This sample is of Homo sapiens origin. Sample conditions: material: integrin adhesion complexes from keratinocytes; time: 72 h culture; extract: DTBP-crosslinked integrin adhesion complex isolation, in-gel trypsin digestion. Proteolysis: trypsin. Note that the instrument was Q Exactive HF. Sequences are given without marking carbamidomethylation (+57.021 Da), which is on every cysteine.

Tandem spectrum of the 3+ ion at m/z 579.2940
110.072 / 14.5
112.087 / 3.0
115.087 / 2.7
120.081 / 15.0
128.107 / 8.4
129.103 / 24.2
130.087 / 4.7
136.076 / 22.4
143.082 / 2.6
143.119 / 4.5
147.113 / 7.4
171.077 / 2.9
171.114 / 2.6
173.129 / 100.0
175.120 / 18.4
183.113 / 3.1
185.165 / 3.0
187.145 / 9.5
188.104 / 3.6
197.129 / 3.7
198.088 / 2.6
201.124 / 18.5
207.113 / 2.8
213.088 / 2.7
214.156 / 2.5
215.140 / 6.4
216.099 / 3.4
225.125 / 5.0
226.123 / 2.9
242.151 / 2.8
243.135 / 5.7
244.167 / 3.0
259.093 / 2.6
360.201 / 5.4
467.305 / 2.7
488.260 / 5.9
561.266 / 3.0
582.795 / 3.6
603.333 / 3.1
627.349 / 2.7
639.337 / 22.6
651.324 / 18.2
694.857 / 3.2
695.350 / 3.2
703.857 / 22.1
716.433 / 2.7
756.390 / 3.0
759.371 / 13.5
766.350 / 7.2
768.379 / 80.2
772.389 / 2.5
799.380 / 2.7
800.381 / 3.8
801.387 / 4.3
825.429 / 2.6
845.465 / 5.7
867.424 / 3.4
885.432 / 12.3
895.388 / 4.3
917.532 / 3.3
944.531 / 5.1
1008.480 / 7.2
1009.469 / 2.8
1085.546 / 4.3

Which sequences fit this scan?
SLEELRLEDYQANR
Probability: 0.99

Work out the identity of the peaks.
175.120 (y1 +R); 360.201 (y3 +AN); 488.260 (y4 +Q); 651.324 (y5 +Y); 766.350 (y6 +D); 895.388 (y7 +E); 1008.480 (y8 +L); 582.795 (y9(2+) +R); 639.337 (y10(2+) +L); 703.857 (y11(2+) +E); 768.379 (y12(2+) +E); 201.124 (b2 +SL); 1085.546 (b9); 694.857 (y11-H2O(2+)); 695.350 (y11-NH3(2+)); 759.371 (y12-H2O(2+)); 183.113 (b2-H2O); 173.129 (a2); 215.140 (internal LE-CO); 225.125 (internal LE-H2O); 243.135 (internal LE); 259.093 (internal EE); 112.087 (immonium R-NH3); 136.076 (immonium Y)

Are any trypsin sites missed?
1, located after R6.

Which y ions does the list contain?
y1, y3, y4, y5, y6, y7, y8, y9, y10, y11 and y12.

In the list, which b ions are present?
b2 and b9.

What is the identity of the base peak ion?
The identity of the m/z 173.129 peak is a2: the first 2 residues (SL), charge 1+, minus CO.